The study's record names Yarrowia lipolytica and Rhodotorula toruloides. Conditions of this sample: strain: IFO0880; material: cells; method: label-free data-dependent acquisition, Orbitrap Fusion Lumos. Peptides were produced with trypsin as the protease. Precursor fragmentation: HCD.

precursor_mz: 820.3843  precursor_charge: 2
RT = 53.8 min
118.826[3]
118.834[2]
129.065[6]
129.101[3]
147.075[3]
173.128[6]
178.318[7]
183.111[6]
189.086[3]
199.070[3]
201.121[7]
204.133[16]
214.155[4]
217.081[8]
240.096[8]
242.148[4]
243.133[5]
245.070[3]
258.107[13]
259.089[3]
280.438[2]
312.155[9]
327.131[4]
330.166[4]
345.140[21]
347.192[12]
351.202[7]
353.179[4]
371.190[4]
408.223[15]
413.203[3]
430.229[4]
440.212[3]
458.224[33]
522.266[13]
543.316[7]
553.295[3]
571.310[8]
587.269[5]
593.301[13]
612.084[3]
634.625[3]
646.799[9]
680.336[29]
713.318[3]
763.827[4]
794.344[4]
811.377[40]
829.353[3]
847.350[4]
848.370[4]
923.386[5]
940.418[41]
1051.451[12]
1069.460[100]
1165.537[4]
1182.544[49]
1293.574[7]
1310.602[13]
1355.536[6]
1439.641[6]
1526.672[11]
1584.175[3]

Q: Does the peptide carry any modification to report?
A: No reportable modification.

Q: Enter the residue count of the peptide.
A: 15 residues in total.

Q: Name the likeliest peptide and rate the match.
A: ISEQIEEMSANGFGK
Confidence in the match: 99%
Runners-up: none

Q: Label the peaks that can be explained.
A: y(1)-H2O at 129.101, a(2) at 173.128, b(2)-H2O at 183.111, internal SE-CO at 189.086, internal SE-H2O at 199.070, b(2) at 201.121, y(2) at 204.133, internal QI-CO at 214.155, internal SE at 217.081, internal EQ-H2O at 240.096, internal QI at 242.148, internal IE at 243.133, internal EQ at 258.107, internal EE at 259.089, b(3)-H2O at 312.155, internal SEQ-H2O at 327.131, b(3) at 330.166, internal SEQ at 345.140, y(3) at 351.202, internal EQI-H2O at 353.179, internal EQI at 371.190, y(4) at 408.223, a(4) at 430.229, b(4)-H2O at 440.212, b(4) at 458.224, y(5) at 522.266, a(5) at 543.316, b(5)-H2O at 553.295, b(5) at 571.310, y(6) at 593.301, y(12)-H2O++ at 646.799, y(7) at 680.336, y(8)-NH3 at 794.344, y(8) at 811.377, y(9)-NH3 at 923.386, y(9) at 940.418, y(10)-H2O at 1051.451, y(10) at 1069.460, y(11) at 1182.544, y(12)-NH3 at 1293.574, y(12) at 1310.602, y(13) at 1439.641, y(14) at 1526.672